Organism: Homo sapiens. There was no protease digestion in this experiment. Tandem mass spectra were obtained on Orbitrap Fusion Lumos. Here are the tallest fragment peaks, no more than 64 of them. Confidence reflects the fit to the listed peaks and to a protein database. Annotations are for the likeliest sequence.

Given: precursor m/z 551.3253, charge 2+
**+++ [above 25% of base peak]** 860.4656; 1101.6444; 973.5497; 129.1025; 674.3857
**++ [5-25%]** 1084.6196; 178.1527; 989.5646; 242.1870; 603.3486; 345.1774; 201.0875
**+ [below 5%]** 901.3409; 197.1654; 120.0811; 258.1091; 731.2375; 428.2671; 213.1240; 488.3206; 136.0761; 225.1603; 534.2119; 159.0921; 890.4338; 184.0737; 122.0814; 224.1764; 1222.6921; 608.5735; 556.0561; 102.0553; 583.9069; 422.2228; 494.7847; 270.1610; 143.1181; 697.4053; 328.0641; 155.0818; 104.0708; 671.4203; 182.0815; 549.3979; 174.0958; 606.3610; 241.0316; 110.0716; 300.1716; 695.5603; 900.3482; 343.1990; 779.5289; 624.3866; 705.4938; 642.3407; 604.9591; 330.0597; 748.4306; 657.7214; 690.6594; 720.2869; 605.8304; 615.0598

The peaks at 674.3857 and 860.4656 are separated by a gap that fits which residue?
The separation is 186.0799, consistent with tryptophan (W) at residue mass 186.0793.

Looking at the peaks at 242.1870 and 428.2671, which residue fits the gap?
The difference is 186.0801, which corresponds to tryptophan (W), residue mass 186.0793.

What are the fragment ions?
y4 = 488.3206 | y5 +D = 603.3486 | y6 +A = 674.3857 | y7 +W = 860.4656 | y8 +L = 973.5497 | b2 +KL = 242.1870 | b3 +W = 428.2671 | y7-NH3++ = 422.2228 | b2-H2O = 224.1764 | b2-NH3 = 225.1603 | precursor = 1101.6444 | int(LW) = 300.1716 | imm(W) = 159.0921

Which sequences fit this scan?
KLWADRISL (high, 99%)

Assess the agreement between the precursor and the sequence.
theoretical_mz=551.3244; error=+1.6 ppm.

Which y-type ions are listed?
y4, y5, y6, y7 and y8.